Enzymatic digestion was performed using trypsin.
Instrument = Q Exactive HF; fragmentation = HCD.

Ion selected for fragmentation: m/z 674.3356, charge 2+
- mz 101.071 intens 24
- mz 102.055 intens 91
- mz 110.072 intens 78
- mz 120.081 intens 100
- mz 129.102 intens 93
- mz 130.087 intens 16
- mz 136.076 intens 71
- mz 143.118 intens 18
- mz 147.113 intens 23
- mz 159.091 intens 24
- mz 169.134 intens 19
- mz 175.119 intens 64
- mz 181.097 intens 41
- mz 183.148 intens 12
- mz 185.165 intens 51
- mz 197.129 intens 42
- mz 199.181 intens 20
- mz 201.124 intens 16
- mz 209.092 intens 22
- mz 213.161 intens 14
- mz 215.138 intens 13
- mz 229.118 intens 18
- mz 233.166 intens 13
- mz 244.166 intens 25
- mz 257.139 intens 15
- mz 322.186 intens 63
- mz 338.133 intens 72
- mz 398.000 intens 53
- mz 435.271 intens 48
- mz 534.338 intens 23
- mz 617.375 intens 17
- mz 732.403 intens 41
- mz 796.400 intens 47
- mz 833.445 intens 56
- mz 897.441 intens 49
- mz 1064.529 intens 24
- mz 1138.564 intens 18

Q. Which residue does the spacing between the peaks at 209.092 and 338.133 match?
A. Gap: 129.041 | Match: glutamate (E) | Residue mass: 129.043

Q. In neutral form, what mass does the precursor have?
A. That works out to 1346.657 Da: (m/z − 1.00728) × 2.

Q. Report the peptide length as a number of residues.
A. Its length is 11 residues.

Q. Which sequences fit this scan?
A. [Gln->pyro-Glu]-QPELTDM[Oxidation]VIFR
Conf.: high

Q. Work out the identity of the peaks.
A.
imm Q: 101.071
imm E: 102.055
imm F: 120.081
y1: 175.119
a2: 181.097
b2: 209.092
y2: 322.186
b3: 338.133
y3: 435.271
y4: 534.338
y5-CH4SO: 617.375
y6-CH4SO: 732.403
y6: 796.400
y7-CH4SO: 833.445
y7: 897.441